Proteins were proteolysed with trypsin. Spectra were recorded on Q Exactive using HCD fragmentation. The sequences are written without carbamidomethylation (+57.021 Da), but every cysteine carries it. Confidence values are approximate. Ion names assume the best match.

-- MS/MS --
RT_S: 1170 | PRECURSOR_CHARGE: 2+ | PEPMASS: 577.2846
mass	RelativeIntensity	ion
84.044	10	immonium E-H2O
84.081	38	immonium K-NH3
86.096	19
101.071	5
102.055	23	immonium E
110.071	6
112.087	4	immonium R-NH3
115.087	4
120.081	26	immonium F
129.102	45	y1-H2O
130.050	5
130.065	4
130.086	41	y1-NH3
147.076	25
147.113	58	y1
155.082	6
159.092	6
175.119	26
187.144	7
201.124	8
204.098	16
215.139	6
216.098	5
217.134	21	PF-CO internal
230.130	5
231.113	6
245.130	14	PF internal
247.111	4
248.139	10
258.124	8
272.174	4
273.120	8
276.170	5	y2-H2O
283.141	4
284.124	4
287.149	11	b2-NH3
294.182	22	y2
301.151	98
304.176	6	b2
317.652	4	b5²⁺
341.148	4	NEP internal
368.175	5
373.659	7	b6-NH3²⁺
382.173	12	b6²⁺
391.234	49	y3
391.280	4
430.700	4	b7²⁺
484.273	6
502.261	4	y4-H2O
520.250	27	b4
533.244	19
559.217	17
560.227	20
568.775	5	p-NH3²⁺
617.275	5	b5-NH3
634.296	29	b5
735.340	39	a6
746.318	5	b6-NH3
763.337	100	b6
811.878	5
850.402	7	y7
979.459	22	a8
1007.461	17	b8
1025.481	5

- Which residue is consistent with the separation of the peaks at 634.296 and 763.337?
  The observed gap, 129.041, agrees with the residue mass of glutamate (E), 129.043.

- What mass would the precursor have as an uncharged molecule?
  Take the m/z, subtract 1.00728, multiply what remains by 2, and you get 1152.555 Da.

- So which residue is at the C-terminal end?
  That is lysine (K).

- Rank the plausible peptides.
  FRTDNEPFK
Confidence in the match: 99%

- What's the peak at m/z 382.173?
  For m/z 382.173, the assignment is b6²⁺: the first 6 residues (FRTDNE), charge 2+.

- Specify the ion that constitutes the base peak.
  You are looking at b6 at m/z 763.337, which corresponds to the first 6 residues (FRTDNE), charge 1+.

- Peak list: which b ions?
  b2, b4, b5, b6, b7 and b8.

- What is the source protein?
  Beta-galactosidase 16 (BGAL16, Q8GX69, Arabidopsis thaliana), residues 138 to 146 (other genes whose proteins hold it: 40).